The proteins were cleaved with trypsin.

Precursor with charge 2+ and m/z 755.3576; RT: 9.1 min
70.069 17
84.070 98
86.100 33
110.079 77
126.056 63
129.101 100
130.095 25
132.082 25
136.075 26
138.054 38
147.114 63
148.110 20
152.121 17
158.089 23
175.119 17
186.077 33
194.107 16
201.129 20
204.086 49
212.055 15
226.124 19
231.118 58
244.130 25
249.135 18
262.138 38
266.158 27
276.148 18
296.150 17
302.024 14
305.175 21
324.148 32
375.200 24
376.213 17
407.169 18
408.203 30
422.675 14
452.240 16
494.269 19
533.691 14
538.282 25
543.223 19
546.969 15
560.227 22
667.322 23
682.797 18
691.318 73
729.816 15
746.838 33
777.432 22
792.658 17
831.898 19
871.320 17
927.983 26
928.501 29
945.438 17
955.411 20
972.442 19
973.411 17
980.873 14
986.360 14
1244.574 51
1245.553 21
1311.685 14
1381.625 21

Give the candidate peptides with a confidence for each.
KHWNNYEYIDK
Assignment confidence: 99%

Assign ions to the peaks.
- y1-H2O, 129.101
- imm. Y, 136.075
- y1, 147.114
- y2-H2O, 244.130
- b2-NH3, 249.135
- y2, 262.138
- b2, 266.158
- b3, 452.240
- y4, 538.282
- y5, 667.322
- y10-NH3²⁺, 682.797
- y10²⁺, 691.318
- parent-NH3²⁺, 746.838
- b7-NH3, 955.411
- b7, 972.442
- y9, 1244.574
- y10, 1381.625

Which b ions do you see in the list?
b2, b3 and b7.